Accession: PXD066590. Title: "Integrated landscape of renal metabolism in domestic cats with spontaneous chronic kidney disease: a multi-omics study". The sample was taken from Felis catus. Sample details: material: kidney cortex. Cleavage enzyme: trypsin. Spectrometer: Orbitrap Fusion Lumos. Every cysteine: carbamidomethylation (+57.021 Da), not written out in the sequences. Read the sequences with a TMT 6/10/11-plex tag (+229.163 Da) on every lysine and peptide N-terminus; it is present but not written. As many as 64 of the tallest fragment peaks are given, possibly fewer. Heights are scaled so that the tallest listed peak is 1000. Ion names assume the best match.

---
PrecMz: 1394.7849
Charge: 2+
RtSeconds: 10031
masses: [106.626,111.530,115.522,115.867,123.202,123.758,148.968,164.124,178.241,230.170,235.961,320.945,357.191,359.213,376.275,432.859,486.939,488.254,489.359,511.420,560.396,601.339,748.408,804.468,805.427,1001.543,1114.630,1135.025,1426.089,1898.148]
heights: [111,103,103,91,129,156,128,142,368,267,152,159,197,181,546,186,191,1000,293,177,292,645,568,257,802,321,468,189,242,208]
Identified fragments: {"tag ion": 230.17, "b1": 359.21, "y1": 376.28, "b2": 488.25, "y2": 489.36, "y3": 560.40, "b3": 601.34, "b4": 748.41, "y5": 804.47, "b5": 805.43, "b7": 1001.54, "b8": 1114.63}
Top hit: EEIFGPVLVVLETDTLDEAIK [99%]
Formula: C122[13C]8H212N24[15N]2O40
Theoretical neutral mass: 2787.5563 Da
Precursor error: -0.4 ppm
Share of listed intensity explained: 65%
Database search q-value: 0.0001
Source protein: methylmalonate-semialdehyde dehydrogenase (CoA acylating) (ALDH6A1, A0ABI8AAA9)
Protein positions: 451-471